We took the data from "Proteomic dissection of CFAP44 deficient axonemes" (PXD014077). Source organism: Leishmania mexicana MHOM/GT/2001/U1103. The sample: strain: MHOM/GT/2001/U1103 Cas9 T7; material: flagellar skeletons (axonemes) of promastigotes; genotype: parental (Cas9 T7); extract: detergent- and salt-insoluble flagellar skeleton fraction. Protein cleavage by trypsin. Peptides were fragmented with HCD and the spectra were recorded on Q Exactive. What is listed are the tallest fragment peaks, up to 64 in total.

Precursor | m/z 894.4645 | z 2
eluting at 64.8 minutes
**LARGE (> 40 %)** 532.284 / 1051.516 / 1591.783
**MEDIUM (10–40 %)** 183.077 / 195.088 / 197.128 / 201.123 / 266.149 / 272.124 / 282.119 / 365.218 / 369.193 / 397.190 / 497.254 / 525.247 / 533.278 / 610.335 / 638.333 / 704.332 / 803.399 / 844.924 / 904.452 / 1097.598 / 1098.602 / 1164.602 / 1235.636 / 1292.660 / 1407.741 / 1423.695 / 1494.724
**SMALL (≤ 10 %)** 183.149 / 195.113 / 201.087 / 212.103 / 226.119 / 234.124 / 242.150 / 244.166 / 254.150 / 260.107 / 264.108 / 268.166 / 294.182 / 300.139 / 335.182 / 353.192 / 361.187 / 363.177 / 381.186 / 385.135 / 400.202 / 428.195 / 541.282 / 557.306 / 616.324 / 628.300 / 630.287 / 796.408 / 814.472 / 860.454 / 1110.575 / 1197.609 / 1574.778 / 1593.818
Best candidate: VPPAMGALFTVGDGAAASR
Posterior probability: 99%
Close rivals: -
Modifications: none; Calculated monoisotopic mass: 1786.9036 Da; Intensity explained: 68%; Cleavages seen: 12 of 18; Source protein: Uncharacterized protein (LMXM_31_3150, E9B398); Position in protein: 301-319; Order taken from the database: G12-D13, G14-R19
Fragment ions:
532.28	y6
704.33	y8
803.40	y9
904.45	y10
1051.52	y11
1164.60	y12
1235.64	y13
1292.66	y14
1423.70	y15
1494.72	y16
1591.78	y17
844.92	y18²⁺
197.13	b2
294.18	b3
365.22	b4
630.29	y7-NH3
195.11	int. PP
201.12	int. TV
242.15	int. GAL
260.11	int. AMG
266.15	int. PPA
272.12	int. VGD
300.14	int. PAM
397.19	int. PPAM
428.20	int. PAMGA
525.25	int. PPAMGA
541.28	int. PAMGAL